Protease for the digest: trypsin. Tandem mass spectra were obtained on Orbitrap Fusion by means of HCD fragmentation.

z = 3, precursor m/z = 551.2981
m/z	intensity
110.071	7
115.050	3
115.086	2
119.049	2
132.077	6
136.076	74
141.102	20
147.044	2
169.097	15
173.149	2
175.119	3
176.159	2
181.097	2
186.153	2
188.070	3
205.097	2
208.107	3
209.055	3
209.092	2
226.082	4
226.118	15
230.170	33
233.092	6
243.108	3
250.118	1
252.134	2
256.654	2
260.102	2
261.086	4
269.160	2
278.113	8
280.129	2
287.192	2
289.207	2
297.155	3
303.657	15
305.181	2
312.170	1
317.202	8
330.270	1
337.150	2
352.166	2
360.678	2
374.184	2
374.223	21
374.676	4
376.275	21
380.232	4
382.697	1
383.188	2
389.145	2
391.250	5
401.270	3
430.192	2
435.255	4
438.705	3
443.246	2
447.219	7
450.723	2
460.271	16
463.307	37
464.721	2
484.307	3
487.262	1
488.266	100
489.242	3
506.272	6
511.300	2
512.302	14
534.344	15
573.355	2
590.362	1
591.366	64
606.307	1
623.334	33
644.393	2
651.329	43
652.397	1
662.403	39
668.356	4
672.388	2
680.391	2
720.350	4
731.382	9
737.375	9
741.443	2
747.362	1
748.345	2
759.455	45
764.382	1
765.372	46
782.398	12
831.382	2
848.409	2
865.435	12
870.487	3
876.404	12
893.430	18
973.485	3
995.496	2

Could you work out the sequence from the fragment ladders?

The uncharged mass of the precursor at m/z 551.2981 (3+) is 1650.872 Da.

Reading from the C-terminal end, the y series starts at water plus a proton (19.018):
y1 376.275: +357.257 = K(+229.16)
y2 463.307: +87.032 = S
y3 534.344: +71.037 = A
y4 591.366: +57.022 = G
y5 662.403: +71.037 = A
y6 759.455: +97.052 = P
The whole peptide (MH+) lies 892.42 above the last y ion, matching a gap, left open

b ladder, starting at 1.007 for a proton, read from the N-terminus:
b1 317.202: +316.195 = S with the terminal +229.16
b2 374.223: +57.021 = G
b3 488.266: +114.043 = N
b4 651.329: +163.063 = Y
b5 765.372: +114.043 = N
b6 893.430: +128.058 = Q

The peptide in the match is [TMT6plex]-SGNYNQPAGASK[TMT6plex], at 1650.873 Da by calculation.

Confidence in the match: 99%
Peaks accounted for:
136.08: imm Y
141.10: int(PA-CO)
169.10: int(PA)
226.12: int(QP)
230.17: tag ion
243.11: int(NQ)
250.12: int(NY-CO)
278.11: int(NY)
289.21: a1
297.16: int(QPA)
317.20: b1
374.22: b2
376.28: y1
380.23: y6(2+)
435.26: y7-H2O(2+)
460.27: a3
463.31: y2
488.27: b3
534.34: y3
573.36: y4-H2O
591.37: y4
623.33: a4
644.39: y5-H2O
651.33: b4
662.40: y5
737.38: a5
741.44: y6-H2O
747.36: b5-H2O
748.35: b5-NH3
759.46: y6
765.37: b5
865.44: a6
870.49: y7-NH3
876.40: b6-NH3
893.43: b6